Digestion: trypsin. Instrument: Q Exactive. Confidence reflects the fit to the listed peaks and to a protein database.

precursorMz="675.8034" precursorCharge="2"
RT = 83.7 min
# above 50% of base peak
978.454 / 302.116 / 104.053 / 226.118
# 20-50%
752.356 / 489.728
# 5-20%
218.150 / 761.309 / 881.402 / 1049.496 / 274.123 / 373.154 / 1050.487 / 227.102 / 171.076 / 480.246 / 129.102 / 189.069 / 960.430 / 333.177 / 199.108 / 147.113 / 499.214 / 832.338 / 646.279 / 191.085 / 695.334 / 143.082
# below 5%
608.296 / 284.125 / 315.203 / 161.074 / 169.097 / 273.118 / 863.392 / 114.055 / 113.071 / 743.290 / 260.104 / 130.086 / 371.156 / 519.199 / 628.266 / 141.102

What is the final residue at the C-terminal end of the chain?
Lysine (K)

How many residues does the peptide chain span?
13 residues long.

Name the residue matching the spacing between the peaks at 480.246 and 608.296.
The gap equals 128.050 and corresponds to glutamine (Q), which has a residue mass of 128.059.

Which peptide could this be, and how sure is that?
{"[+42.0106]-AGMAPEGSQFDAK": "99%"}

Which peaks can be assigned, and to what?
104.053 = immonium M; 114.055 = b(1); 129.102 = y(1)-H2O; 130.086 = y(1)-NH3; 141.102 = internal AP-CO; 143.082 = a(2); 147.113 = y(1); 161.074 = internal GM-CO; 169.097 = internal AP; 171.076 = b(2); 189.069 = internal GM; 199.108 = internal PE-CO; 218.150 = y(2); 227.102 = internal PE; 260.104 = internal GMA; 273.118 = internal GSQ; 274.123 = a(3); 284.125 = internal PEG; 302.116 = b(3); 333.177 = y(3); 371.156 = internal PEGS; 373.154 = b(4); 480.246 = y(4); 489.728 = y(9) 2+; 499.214 = internal PEGSQ; 608.296 = y(5); 646.279 = internal PEGSQF; 695.334 = y(6); 752.356 = y(7); 863.392 = y(8)-H2O; 881.402 = y(8); 960.430 = y(9)-H2O; 978.454 = y(9); 1049.496 = y(10)

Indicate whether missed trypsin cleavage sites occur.
It has none.

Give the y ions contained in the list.
y1, y2, y3, y4, y5, y6, y7, y8, y9 and y10.